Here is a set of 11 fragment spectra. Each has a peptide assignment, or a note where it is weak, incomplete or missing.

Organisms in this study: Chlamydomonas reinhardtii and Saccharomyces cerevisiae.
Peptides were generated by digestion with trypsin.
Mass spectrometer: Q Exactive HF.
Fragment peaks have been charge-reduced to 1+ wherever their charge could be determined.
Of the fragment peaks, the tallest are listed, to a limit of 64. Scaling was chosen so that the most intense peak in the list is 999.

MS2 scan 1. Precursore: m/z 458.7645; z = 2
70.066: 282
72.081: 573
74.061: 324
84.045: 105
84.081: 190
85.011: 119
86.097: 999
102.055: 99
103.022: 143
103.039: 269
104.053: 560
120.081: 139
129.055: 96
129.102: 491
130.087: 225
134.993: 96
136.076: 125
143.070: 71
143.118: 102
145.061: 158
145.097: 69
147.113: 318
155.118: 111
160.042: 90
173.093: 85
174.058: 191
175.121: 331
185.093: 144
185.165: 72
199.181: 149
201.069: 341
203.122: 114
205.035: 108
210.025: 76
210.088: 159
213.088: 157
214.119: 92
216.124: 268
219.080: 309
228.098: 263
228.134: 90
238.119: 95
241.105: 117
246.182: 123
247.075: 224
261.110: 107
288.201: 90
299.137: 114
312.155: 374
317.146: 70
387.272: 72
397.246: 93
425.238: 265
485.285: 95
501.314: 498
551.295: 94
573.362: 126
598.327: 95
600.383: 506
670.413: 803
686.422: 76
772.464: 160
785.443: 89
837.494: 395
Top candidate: [Carbamyl]-TTAVNVIR (90%)
Mods: carbamylation on the N-terminus; Calculated monoisotopic mass: 915.5138 Da; Measured neutral mass: 915.514 Da
Peak identities: 86.097 = immonium L/I, 72.081 = immonium V, 600.383 = y5, 501.314 = y4, 175.121 = y1, 74.061 = immonium T, 228.098 = b2-H2O, 772.464 = y7, 145.061 = b1, 299.137 = b3-H2O, 288.201 = y2, 387.272 = y3, 317.146 = b3

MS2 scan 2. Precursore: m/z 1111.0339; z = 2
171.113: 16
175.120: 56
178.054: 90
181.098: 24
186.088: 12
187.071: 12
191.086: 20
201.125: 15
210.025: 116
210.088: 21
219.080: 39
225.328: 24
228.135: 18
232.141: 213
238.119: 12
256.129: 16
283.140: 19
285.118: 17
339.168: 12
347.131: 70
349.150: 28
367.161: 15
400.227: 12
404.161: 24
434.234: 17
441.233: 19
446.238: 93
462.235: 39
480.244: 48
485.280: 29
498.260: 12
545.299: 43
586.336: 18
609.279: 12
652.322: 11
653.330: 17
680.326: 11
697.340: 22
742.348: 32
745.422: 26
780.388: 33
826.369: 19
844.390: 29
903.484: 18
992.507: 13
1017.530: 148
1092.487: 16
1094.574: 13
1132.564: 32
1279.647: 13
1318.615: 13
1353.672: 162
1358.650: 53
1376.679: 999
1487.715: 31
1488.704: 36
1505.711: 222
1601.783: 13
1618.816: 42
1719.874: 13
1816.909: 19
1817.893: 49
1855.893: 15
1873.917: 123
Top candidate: M[Oxidation]AQGPTLEPFDNGTSLVVDGR picked at isotope +1 (99%)
Mods: oxidation on M1; Calculated monoisotopic mass: 2219.0528 Da; Measured neutral mass: 2220.053 Da (M+1 peak)
Peak identities: 1376.679 = y13, 1505.711 = y14, 232.141 = y2, 1017.530 = y10, 1873.917 = b18, 446.238 = y4, 175.120 = y1, 1358.650 = y13-H2O, 545.299 = y5, 1618.816 = y15, 219.080 = b2, 1488.704 = y14-NH3, 780.388 = b8-CH4SO, 1132.564 = y11, 1487.715 = y14-H2O, 844.390 = b8, 745.422 = y7, 404.161 = b4, 697.340 = b7-H2O, 191.086 = a2, 826.369 = b8-H2O, 283.140 = b3-CH4SO, 441.233 = int. PTLE, 1816.909 = y17, 903.484 = y9, 256.129 = int. GPT, 1855.893 = b18-H2O, 201.125 = int. SL, 1601.783 = y15-NH3, 992.507 = y19-H2O++, 1279.647 = y12, 1719.874 = y16, 186.088 = int. QG, 238.119 = int. GPT-H2O, 680.326 = y13-NH3++

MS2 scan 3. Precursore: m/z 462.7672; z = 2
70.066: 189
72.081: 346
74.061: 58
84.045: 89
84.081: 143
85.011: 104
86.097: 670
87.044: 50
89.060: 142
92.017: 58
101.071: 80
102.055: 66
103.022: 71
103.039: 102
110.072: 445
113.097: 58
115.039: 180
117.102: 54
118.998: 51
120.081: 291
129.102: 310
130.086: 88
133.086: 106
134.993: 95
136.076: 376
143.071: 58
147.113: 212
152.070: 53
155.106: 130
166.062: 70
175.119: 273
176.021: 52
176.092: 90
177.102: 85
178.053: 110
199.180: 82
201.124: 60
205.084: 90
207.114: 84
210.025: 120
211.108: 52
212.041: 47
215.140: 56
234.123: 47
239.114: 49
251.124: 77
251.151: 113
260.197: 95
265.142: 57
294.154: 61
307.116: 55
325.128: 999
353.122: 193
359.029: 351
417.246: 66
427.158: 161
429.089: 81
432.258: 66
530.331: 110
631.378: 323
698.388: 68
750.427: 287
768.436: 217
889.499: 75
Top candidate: [Carbamyl]-IHTIIER (65%); else none of these (35%)
Measured neutral mass: 923.520 Da
Peak identities: 86.097 = immonium L/I, 110.072 = immonium H, 631.378 = y5, 129.102 = a1, 175.119 = y1, 768.436 = y6, 530.331 = y4, 84.045 = immonium E-H2O, 102.055 = immonium E, 417.246 = y3, 294.154 = b2, 74.061 = immonium T

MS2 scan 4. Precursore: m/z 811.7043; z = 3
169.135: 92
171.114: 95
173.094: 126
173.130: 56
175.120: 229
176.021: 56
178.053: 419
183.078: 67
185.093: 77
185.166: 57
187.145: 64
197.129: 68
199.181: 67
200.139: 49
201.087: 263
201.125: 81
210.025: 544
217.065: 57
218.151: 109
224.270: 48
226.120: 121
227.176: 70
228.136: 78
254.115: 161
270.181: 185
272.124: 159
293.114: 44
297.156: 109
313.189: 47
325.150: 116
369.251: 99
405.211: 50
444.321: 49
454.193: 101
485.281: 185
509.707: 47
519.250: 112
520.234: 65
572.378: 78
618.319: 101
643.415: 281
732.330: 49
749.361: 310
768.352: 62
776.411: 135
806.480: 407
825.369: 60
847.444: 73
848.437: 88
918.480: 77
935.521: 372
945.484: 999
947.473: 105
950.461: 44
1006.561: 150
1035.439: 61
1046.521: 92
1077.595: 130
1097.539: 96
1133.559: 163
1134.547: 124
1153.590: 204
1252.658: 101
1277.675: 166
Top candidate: QFGGFNNGSGSVM[Oxidation]STPVMVSQER picked at isotope +1 (85%); else none of these (15%)
Mods: oxidation on M13; Calculated monoisotopic mass: 2431.0896 Da; Measured neutral mass: 2432.091 Da (M+1 peak)
Peak identities: 945.484 = y8, 749.361 = y6, 175.120 = y1, 1133.559 = y10, 519.250 = y4, 618.319 = y5, 1046.521 = y9, 848.437 = y7, 1035.439 = b11-H2O, 732.330 = y6-NH3

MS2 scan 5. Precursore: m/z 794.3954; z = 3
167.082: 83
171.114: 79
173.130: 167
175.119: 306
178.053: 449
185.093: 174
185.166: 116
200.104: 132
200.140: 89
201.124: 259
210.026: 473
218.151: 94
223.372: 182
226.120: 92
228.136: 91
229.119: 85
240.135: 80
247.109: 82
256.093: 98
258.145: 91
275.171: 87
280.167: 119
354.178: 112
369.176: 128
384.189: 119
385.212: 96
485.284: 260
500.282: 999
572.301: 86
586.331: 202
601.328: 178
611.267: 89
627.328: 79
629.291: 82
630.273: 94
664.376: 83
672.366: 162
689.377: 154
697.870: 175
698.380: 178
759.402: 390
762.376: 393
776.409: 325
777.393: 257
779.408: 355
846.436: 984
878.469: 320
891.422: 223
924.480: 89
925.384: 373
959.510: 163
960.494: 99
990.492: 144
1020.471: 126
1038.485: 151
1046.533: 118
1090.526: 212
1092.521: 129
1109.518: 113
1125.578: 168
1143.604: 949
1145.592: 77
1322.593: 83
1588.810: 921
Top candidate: SGSTNSLYDLAQPSLSSATPQQK picked at isotope +1 (99%)
Mods: none; Calculated monoisotopic mass: 2379.1554 Da; Measured neutral mass: 2380.164 Da (M+1 peak)
Peak identities: 500.282 = y4, 846.436 = y8, 1143.604 = y11, 759.402 = y7, 925.384 = b9, 201.124 = int. SL, 777.393 = y15-NH3++, 601.328 = y5, 185.093 = int. PS, 1125.578 = y11-H2O, 173.130 = int. SL-CO, 959.510 = y9, 672.366 = y6, 1038.485 = b10, 200.104 = int. AQ, 1020.471 = b10-H2O, 384.189 = int. AQPS, 1046.533 = y10, 1109.518 = b11, 354.178 = int. PQQ, 630.273 = b7-NH3, 226.120 = int. QP, 258.145 = y2-NH3, 275.171 = y2, 572.301 = y11++, 229.119 = int. DL, 167.082 = int. PS-H2O, 629.291 = b7-H2O, 627.328 = y12-H2O++

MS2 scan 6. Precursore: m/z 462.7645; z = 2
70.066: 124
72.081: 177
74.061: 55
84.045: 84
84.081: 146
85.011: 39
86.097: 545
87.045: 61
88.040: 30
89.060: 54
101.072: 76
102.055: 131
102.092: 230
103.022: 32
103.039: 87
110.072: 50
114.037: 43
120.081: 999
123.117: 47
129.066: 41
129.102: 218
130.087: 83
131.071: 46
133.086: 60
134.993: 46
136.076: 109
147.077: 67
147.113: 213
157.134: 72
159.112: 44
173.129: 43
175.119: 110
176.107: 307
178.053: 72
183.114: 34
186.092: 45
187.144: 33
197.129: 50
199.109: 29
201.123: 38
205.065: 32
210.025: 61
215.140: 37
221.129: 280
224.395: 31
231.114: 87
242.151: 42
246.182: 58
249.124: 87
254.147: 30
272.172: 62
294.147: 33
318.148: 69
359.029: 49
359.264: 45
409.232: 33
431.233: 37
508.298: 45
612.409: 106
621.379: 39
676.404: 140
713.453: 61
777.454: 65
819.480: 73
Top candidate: FTGM[Oxidation]ILVK (99%)
Mods: oxidation on M4; Calculated monoisotopic mass: 923.5150 Da; Measured neutral mass: 923.514 Da
Peak identities: 120.081 = immonium F, 86.097 = immonium L/I, 221.129 = a2, 129.102 = y1-H2O, 147.113 = y1, 72.081 = immonium V, 84.081 = immonium K-NH3, 676.404 = y6, 612.409 = y6-CH4SO, 249.124 = b2, 231.114 = b2-H2O, 130.087 = y1-NH3, 318.148 = int. GM[Oxidation]I, 777.454 = y7, 713.453 = y7-CH4SO, 246.182 = y2, 74.061 = immonium T, 359.264 = y3, 431.233 = int. GM[Oxidation]IL, 205.065 = int. GM[Oxidation]

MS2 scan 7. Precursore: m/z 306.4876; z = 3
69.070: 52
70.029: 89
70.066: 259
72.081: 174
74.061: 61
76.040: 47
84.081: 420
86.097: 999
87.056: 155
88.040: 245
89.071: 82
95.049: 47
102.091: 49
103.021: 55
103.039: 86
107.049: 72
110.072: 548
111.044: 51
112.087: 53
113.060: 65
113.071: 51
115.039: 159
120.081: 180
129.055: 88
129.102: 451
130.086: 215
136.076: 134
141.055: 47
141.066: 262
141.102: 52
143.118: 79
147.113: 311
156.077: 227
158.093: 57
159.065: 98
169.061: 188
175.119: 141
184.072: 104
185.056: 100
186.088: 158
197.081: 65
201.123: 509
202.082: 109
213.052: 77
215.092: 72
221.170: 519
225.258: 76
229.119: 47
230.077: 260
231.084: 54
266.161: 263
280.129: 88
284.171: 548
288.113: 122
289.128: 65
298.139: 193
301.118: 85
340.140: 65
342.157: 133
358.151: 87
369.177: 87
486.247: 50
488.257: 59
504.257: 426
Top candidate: unassigned
Measured neutral mass: 916.441 Da

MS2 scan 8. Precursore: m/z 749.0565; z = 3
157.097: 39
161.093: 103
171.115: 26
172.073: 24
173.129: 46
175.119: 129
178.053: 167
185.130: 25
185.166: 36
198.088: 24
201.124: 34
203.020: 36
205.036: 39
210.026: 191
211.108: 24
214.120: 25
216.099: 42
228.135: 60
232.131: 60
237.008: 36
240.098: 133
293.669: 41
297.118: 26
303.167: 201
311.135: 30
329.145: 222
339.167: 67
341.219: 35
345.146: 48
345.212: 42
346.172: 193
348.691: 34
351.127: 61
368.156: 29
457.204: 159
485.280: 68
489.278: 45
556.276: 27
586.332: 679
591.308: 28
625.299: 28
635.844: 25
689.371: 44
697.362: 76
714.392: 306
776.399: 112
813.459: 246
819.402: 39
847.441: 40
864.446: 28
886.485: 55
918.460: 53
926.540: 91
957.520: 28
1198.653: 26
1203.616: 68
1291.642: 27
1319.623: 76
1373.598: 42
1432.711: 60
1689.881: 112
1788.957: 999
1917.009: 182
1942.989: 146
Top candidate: not identified
Measured neutral mass: 2244.148 Da

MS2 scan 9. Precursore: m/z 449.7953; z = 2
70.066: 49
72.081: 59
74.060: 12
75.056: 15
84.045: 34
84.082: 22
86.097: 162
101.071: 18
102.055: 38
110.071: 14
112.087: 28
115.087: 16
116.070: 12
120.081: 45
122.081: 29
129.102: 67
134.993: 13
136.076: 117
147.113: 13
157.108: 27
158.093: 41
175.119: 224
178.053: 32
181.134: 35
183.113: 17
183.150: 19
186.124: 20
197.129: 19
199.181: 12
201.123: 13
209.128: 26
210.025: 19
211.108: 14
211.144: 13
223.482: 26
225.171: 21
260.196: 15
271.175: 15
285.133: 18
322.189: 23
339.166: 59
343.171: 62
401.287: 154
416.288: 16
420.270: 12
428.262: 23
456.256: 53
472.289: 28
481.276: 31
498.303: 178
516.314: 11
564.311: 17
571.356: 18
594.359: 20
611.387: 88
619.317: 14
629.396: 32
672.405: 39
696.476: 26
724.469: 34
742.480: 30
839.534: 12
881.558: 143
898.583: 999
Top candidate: unidentified
Measured neutral mass: 897.576 Da

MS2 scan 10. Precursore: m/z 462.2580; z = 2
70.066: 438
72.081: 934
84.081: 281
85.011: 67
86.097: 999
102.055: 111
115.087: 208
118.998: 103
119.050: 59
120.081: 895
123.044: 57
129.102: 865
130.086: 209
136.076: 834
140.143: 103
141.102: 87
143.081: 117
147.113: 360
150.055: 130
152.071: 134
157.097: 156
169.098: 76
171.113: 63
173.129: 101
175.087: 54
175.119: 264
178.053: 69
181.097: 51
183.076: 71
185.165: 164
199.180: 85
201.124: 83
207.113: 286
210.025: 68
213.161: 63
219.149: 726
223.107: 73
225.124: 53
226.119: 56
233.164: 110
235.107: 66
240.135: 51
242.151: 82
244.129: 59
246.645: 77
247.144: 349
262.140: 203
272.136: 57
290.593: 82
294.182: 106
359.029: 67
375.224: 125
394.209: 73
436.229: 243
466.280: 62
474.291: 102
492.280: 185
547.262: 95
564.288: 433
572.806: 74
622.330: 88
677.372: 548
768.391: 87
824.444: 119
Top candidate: VFIQFNR (99%)
Mods: none; Calculated monoisotopic mass: 922.5025 Da; Measured neutral mass: 922.501 Da
Peak identities: 86.097 = immonium L/I, 72.081 = immonium V, 120.081 = immonium F, 219.149 = a2, 677.372 = y5, 564.288 = y4, 247.144 = b2, 175.119 = y1, 436.229 = y3, 824.444 = y6, 547.262 = y4-NH3, 242.151 = int. IQ, 272.136 = y2-NH3

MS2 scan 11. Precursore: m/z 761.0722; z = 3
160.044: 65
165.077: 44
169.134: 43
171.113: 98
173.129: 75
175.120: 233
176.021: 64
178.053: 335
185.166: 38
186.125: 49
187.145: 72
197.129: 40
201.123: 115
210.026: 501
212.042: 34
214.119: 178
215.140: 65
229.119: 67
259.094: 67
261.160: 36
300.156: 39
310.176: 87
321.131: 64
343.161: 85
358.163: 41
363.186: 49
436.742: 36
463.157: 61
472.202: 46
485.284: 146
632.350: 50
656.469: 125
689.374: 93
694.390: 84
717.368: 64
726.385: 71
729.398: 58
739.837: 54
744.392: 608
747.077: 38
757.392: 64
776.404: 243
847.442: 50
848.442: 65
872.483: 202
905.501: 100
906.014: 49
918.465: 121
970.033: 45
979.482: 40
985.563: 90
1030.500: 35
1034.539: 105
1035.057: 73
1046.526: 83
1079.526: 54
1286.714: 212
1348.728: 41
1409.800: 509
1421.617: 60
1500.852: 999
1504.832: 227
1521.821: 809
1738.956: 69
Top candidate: [Carbamyl]-AVEEANSKPVEVIKPNGLSEK (35%); else none of these (65%)
Measured neutral mass: 2280.195 Da
Peak identities: 744.392 = y7, 1409.800 = y13, 872.483 = y8, 214.119 = b2, 1034.539 = y19++, 905.501 = y17++, 985.563 = y9, 343.161 = b3, 726.385 = y7-H2O, 1738.956 = y16, 363.186 = y3, 186.125 = a2, 472.202 = b4, 970.033 = y18++, 436.742 = y8++